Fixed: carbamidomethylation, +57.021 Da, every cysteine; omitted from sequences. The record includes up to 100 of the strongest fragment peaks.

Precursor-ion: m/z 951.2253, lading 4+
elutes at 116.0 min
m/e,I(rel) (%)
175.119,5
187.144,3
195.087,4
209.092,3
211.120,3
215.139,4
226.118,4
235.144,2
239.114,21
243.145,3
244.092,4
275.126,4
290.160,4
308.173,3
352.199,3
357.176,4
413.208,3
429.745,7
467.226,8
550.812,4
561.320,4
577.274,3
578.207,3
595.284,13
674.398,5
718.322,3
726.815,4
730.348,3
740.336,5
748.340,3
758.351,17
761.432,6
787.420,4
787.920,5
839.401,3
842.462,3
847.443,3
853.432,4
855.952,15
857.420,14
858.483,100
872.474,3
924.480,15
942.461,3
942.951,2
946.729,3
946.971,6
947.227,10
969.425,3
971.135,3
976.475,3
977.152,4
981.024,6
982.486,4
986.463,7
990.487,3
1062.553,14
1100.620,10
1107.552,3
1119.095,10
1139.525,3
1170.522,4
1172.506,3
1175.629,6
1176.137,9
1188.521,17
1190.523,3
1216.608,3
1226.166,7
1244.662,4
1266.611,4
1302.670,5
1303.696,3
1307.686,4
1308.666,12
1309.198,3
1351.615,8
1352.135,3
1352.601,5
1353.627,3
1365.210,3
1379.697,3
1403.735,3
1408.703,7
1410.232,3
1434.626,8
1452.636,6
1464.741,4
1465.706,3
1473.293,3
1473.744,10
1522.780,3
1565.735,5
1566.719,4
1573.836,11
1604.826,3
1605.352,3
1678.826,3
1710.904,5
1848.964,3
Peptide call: HTLDQYVESDYTLLYLHHGLTSDNKPSLSWLR
Estimated probability: 0.99
Competing matches: none in contention
PTMs: none | Calculated monoisotopic mass: 3800.8798 Da | Precursor mass error: -2.0 ppm | Share of listed intensity explained: 77% | Backbone bonds with an ion: 25 of 31 | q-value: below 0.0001 | From protein: Rho GTPase-activating protein 1 (ARHGAP1, Q07960) | Location: 110-141 | Taxon: Homo sapiens | Measured neutral mass: 3800.872 Da | Stretches of unproven order: H1-T2, G19-L20, S22-D23, N24-K25, S29-L31
Assigned peaks: 175.119 (y1), 561.320 (y4), 674.398 (y5), 761.432 (y6), 858.483 (y7), 429.745 (y7^2), 1100.620 (y9), 550.812 (y9^2), 1302.670 (y11), 1403.735 (y12), 1573.836 (y14), 787.420 (y14^2), 1710.904 (y15), 855.952 (y15^2), 924.480 (y16^2), 981.024 (y17^2), 1062.553 (y18^2), 1119.095 (y19^2), 1175.629 (y20^2), 1226.166 (y21^2), 1307.686 (y22^2), 1365.210 (y23^2), 1408.703 (y24^2), 982.486 (y25^3), 1522.780 (y26^2), 239.114 (b2), 352.199 (b3), 467.226 (b4), 595.284 (b5), 758.351 (b6), 857.420 (b7), 986.463 (b8), 1188.521 (b10), 1452.636 (b12), 726.815 (b12^2), 1565.735 (b13), 1678.826 (b14), 847.443 (y15-NH3^2), 1464.741 (y25-NH3^2), 577.274 (b5-H2O), 740.336 (b6-H2O), 839.401 (b7-H2O), 969.425 (b8-NH3), 1170.522 (b10-H2O), 1434.626 (b12-H2O), 211.120 (a2), 946.729 (precursor-H2O^4), 946.971 (precursor-NH3^4), 187.144 (int. TL-CO), 195.087 (int. HG), 215.139 (int. TL), 243.145 (int. NK), 244.092 (int. DQ), 275.126 (int. HH), 308.173 (int. HGL), 357.176 (int. LDQ), 787.920 (y14^2 13C), 947.227 (precursor-NH3^4 13C), 1176.137 (y20^2 13C)

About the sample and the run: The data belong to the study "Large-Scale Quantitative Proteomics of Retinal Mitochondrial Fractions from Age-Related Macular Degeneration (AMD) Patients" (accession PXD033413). Sampled organism(s): Homo sapiens. Sample conditions: material: retinal pigment epithelium, organelle-enriched fraction; clinical group: early AMD (Minnesota Grading System stage 2). The digesting enzyme was trypsin. Note that the instrument was Orbitrap Fusion Lumos.